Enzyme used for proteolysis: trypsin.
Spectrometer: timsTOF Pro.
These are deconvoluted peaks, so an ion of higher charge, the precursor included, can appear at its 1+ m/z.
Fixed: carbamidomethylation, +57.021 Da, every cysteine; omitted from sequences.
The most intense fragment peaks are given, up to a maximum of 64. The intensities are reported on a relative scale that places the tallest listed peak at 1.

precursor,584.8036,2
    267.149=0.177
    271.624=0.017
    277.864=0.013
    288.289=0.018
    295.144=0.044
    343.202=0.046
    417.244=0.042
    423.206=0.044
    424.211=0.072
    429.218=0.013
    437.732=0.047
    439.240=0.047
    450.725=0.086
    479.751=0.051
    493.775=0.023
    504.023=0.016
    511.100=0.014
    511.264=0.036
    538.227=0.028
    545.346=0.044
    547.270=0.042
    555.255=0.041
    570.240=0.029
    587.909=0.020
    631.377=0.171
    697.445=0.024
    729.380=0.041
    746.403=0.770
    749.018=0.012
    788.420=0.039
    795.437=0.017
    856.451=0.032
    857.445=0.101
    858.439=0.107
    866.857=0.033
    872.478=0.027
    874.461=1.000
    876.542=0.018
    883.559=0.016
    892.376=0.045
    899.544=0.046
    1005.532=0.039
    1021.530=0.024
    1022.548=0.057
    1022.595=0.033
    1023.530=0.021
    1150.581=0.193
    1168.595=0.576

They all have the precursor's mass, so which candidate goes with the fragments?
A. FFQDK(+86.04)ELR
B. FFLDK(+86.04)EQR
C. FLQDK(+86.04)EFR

(A)
Matched ions (b and y): 10 for A, 5 for B and 3 for C.

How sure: probable, 90%
Annotation: 267.149 (a2), 295.144 (b2), 417.244 (y3), 423.206 (b3), 429.218 (y6-NH3^2+), 437.732 (y6^2+), 511.264 (y7^2+), 538.227 (b4), 631.377 (y4), 729.380 (y5-NH3), 746.403 (y5), 856.451 (y6-H2O), 874.461 (y6), 1021.530 (y7), 1168.595 (precursor)